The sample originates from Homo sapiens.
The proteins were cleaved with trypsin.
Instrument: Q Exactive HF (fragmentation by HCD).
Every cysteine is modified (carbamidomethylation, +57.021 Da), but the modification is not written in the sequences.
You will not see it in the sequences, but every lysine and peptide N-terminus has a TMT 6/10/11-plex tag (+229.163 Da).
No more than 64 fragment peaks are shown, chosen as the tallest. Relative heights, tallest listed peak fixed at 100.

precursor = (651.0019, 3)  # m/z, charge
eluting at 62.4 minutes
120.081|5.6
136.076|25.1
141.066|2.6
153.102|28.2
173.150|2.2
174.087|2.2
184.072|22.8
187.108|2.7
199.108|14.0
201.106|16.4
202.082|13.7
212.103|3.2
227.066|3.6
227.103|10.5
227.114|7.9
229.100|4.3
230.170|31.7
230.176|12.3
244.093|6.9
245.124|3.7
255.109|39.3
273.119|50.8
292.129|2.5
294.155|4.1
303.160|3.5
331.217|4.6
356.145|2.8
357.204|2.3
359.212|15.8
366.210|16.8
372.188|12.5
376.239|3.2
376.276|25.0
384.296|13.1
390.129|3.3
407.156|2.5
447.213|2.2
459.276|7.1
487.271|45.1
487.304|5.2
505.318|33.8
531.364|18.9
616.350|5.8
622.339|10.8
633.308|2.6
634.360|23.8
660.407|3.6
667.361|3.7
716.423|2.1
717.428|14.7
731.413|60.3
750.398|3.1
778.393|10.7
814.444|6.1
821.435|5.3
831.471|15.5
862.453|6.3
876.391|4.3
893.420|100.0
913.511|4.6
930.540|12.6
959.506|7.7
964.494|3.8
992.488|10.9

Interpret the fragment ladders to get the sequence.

Charge 3+ and m/z 651.0019 put the neutral mass of the precursor at 1949.984 Da.

y-ion series, C-terminus onward, starting at 19.018 (water plus a proton):
y1 376.276: +357.258 = K(+229.16)
y2 505.318: +129.042 = E
y3 634.360: +129.042 = E
y4 731.413: +97.053 = P
y5 862.453: +131.040 = M
y6 959.506: +97.053 = P
From the last y ion to the whole peptide (MH+): 991.49 = an open gap

b ladder (N-terminus first), start = proton (1.007):
b1 359.212: +358.205 = E with the terminal +229.16
b2 487.271: +128.059 = Q
b4 778.393: +291.122 = a gap that could be Q + Y
b5 893.420: +115.027 = D
b6 992.488: +99.068 = V

Reading, N- to C-terminus: EQ{291.122}DVPMPEEK (unresolved stretches are given as masses).

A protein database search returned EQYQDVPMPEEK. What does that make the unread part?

The gap of 291.122 is YQ, calculated 291.122.
Whole peptide: calculated 1949.981 Da, measured 1949.984.

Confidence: very high, 99%
Peaks accounted for: {"893.420": "b5", "731.413": "y4", "487.271": "b2", "505.318": "y2", "230.170": "intact tag", "136.076": "immonium Y", "376.276": "y1", "634.360": "y3", "366.210": "y4^2+", "201.106": "internal-PM-28", "359.212": "b1", "199.108": "internal-PE-28", "992.488": "b6", "622.339": "a3", "778.393": "b4", "227.103": "internal-PE", "959.506": "y6", "459.276": "a2", "244.093": "internal-QD", "862.453": "y5", "616.350": "y3-18", "487.304": "y2-18", "331.217": "a1", "229.100": "internal-PM", "876.391": "b5-17", "964.494": "a6", "750.398": "a4", "356.145": "internal-PEE", "633.308": "b3-17", "292.129": "internal-QY", "407.156": "internal-YQD", "357.204": "y4-18^2+"}